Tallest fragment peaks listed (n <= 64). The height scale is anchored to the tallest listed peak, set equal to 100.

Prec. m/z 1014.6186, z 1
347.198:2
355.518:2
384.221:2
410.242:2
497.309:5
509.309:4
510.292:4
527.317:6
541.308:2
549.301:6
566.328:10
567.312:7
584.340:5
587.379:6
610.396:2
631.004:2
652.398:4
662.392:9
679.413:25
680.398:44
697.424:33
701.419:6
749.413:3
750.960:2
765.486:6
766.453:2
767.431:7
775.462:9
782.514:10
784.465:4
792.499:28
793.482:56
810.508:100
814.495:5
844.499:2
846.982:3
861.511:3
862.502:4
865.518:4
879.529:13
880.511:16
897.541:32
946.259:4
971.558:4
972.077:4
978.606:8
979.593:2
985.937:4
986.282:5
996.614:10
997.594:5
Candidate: SLINVGLISV
P(correct): 0.99
Alternatives: n/a
Mods: none | Elemental formula: C46H83N11O14 | Precursor error: -0.8 ppm | Explained intensity: 78% | Protein: Acidic leucine-rich nuclear phosphoprotein 32 family member B (ANP32B, Q92688) | Measured neutral mass: 1013.611 Da
Labelled peaks: 509.309 = b(5)-H2O, 510.292 = b(5)-NH3, 527.317 = b(5), 566.328 = b(6)-H2O, 567.312 = b(6)-NH3, 584.340 = b(6), 587.379 = y(6), 679.413 = b(7)-H2O, 680.398 = b(7)-NH3, 697.424 = b(7), 701.419 = y(7), 782.514 = a(8), 792.499 = b(8)-H2O, 793.482 = b(8)-NH3, 810.508 = b(8), 814.495 = y(8), 879.529 = b(9)-H2O, 880.511 = b(9)-NH3, 897.541 = b(9), 996.614 = p-H2O, 997.594 = p-NH3

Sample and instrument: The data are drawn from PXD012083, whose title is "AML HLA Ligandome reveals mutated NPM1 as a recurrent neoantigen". The sample under study is from Homo sapiens. Sample conditions: material: peripheral blood mononuclear cells; clinical group: acute myeloid leukemia; extract: HLA-bound peptides (immunoprecipitation). Proteolytic digestion was not part of the sample preparation. Fragmentation = CID.